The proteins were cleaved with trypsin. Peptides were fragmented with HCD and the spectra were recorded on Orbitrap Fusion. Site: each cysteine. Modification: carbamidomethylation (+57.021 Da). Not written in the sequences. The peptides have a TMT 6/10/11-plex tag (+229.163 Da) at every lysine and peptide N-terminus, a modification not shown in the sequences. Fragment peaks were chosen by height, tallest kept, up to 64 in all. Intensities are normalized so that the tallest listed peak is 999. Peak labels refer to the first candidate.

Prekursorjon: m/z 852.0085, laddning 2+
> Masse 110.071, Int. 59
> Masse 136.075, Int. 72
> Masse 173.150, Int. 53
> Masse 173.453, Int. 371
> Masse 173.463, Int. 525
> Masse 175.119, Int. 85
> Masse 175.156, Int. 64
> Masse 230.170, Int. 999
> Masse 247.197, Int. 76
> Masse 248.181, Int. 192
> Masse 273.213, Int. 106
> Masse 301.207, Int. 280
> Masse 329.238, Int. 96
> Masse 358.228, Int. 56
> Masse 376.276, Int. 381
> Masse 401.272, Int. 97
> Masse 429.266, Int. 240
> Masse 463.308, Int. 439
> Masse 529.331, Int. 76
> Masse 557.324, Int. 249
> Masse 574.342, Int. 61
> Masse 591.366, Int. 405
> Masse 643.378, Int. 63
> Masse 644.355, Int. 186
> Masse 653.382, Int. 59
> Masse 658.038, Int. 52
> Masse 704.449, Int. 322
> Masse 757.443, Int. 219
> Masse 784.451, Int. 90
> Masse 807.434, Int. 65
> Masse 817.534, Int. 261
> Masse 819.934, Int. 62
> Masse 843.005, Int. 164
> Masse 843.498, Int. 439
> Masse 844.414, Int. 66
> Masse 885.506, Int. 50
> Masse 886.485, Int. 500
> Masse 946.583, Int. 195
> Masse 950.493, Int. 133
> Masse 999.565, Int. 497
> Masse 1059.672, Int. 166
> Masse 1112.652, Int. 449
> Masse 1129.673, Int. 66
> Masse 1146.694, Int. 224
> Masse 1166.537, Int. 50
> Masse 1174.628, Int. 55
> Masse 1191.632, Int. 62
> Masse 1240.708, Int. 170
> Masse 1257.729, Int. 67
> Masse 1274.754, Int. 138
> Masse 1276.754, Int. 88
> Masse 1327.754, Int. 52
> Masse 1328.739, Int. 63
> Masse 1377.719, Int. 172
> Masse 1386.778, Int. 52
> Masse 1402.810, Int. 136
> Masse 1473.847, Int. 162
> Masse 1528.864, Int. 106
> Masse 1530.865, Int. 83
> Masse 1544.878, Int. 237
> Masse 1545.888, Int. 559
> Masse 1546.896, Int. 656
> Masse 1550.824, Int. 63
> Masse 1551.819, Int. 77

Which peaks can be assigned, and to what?
tag ion 230.170; a1 273.213; b1 301.207; y1 376.276; a2 401.272; b2 429.266; y2 463.308; a3 529.331; b3 557.324; y3-NH3 574.342; y3 591.366; b4 644.355; y4 704.449; b5 757.443; y5 817.534; p-H2O²⁺ 843.005; p-NH3²⁺ 843.498; b6 886.485; y6 946.583; b7 999.565; b8 1112.652; y8-NH3 1129.673; y8 1146.694; b9 1240.708; y9-NH3 1257.729; y9 1274.754; b10 1327.754; y10 1402.810

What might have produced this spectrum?
AQQSLELIQSK, probability 99%

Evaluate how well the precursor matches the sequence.
That is an error of -0.4 ppm, since the calculated m/z is 852.0088.